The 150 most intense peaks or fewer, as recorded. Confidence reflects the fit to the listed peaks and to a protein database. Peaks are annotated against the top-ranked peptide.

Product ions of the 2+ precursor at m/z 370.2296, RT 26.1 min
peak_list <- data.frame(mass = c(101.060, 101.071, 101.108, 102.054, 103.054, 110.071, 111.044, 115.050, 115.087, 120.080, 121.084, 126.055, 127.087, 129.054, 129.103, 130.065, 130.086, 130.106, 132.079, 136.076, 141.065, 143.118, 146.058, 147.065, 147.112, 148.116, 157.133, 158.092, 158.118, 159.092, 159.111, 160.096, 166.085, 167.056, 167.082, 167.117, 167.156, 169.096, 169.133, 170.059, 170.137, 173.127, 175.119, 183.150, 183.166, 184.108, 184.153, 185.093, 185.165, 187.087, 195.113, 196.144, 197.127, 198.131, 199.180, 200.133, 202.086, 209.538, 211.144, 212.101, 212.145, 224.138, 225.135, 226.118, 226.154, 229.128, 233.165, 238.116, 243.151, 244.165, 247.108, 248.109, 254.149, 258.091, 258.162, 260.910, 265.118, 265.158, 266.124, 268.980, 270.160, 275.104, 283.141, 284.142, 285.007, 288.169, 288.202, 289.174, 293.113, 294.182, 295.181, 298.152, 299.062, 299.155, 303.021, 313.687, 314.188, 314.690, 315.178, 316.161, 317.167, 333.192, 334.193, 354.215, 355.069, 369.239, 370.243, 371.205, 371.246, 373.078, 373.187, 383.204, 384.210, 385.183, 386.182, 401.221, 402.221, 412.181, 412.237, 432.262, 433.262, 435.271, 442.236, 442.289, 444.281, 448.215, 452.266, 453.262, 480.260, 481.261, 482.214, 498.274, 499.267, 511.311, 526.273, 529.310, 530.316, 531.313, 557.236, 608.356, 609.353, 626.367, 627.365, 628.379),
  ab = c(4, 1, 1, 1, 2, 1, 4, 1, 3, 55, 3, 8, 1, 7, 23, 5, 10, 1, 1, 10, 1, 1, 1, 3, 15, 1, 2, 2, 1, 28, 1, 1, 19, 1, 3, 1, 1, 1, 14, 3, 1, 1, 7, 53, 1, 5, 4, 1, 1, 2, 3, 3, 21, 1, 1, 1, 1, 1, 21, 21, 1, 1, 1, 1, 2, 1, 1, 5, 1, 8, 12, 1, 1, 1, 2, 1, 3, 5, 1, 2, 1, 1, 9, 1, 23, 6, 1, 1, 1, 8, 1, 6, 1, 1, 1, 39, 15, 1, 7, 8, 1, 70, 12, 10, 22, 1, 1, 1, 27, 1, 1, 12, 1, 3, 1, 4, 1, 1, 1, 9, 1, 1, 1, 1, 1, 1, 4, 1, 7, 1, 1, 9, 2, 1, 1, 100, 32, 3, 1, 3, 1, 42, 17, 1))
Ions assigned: 175.119 y(1) +R, 288.202 y(2) +L, 529.310 y(5) +GPS, 265.158 y(5)²⁺, 626.367 y(6) +P, 313.687 y(6)²⁺, 211.144 b(2) +LP, 158.092 y(1)-NH3, 608.356 y(6)-H2O, 183.150 a(2), 184.153 a(2) iso1, 212.145 b(2) iso1, 314.188 y(6)²⁺ iso1, 314.690 y(6)²⁺ iso2, 530.316 y(5) iso1, 609.353 y(6)-H2O iso1, 627.365 y(6) iso1
Interpretation: LPGPSLR, probability 75% or none of these, probability 25%
Observed mass: 738.445 Da

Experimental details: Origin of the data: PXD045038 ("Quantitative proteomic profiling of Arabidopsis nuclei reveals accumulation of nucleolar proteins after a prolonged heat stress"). Organism: Arabidopsis thaliana. Sample conditions: strain: Col-0; material: seedling nuclei; time: 15-day-old seedlings; medium: MS medium with 1% sucrose; extract: nuclear protein extract. The enzyme used for digestion was trypsin. Instrument = Q Exactive Plus.